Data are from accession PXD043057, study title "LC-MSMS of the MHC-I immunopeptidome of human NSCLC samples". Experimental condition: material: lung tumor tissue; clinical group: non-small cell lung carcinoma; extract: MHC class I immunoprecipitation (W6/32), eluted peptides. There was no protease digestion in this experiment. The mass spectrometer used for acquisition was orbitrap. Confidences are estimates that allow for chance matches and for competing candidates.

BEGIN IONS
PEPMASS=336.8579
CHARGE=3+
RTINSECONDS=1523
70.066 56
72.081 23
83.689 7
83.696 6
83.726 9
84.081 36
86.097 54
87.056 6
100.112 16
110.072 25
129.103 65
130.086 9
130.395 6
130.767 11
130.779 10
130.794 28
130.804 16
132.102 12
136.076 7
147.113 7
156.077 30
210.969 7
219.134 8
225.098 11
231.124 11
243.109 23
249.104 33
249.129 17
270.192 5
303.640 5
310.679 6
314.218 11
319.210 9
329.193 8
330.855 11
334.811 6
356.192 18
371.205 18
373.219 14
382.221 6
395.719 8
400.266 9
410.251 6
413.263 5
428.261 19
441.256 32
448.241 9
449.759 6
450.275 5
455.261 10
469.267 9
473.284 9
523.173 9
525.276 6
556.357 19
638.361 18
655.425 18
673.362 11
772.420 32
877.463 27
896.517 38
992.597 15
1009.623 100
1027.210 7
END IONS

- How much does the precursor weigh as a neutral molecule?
  M = (m/z − 1.00728) × 3 = 1007.552 Da.

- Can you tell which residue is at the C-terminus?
  L/I, that is, leucine or isoleucine.

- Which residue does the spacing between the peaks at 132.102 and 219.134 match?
  Subtraction gives 87.032, which matches the residue mass of serine (S) (87.032).

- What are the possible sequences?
  RVDGPKHSL
Estimated confidence: near certain, 99%

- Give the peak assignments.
  132.102: y1
219.134: y2
356.192: y3
638.361: y6
371.205: b3
525.276: b5
395.719: b7 2+
877.463: b8
310.679: y6-H2O 2+
772.420: b7-H2O
330.855: precursor-H2O 3+
70.066: P immonium
72.081: V immonium
84.081: K-NH3 immonium
86.097: L/I immonium
110.072: H immonium
Probable second peptide in the scan: RLASKVISH, charge 3, m/z 337.54; its peaks: y1 156.077, y2 243.109, b2 270.192, b4 428.261, y4 455.261, b5 556.357, b6 655.425